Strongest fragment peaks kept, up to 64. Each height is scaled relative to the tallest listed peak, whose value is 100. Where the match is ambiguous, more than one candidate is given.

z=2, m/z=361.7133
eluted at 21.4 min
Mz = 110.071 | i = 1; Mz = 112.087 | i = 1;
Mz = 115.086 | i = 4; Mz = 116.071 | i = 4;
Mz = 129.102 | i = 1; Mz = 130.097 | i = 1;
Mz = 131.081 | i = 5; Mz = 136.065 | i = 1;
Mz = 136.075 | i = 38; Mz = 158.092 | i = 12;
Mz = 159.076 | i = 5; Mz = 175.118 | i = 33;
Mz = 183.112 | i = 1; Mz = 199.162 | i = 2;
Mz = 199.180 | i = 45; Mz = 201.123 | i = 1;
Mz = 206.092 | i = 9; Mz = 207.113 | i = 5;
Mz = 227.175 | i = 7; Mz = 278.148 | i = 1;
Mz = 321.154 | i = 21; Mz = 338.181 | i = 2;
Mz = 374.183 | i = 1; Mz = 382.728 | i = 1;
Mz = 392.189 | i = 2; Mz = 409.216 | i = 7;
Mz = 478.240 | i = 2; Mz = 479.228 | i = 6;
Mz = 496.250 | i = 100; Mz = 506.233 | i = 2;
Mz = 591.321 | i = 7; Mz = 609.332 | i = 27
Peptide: LLSHGVP - 0.95
Elemental formula: C33H55N9O9 | Monoisotopic mass: 721.4123 Da | Precursor mass error: -0.3 ppm | Share of listed intensity explained: 57% | Bonds covered: 4 of 6 | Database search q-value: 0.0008 | Source protein: Nuclear pore complex protein Nup160 (NUP160, Q12769) | Taxon: Homo sapiens | Measured neutral mass: 721.412 Da
Fragment matches: 116.071 [y_1], 409.216 [y_4], 496.250 [y_5], 609.332 [y_6], 227.175 [b_2], 478.240 [y_5-H2O], 591.321 [y_6-H2O], 199.180 [a_2], 183.112 [int LS-H2O], 201.123 [int LS], 338.181 [int LSH], 110.071 [immonium H]

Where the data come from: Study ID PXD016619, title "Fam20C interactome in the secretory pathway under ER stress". Sample organism: Homo sapiens. The sample was digested using trypsin. Instrument: Q Exactive, HCD.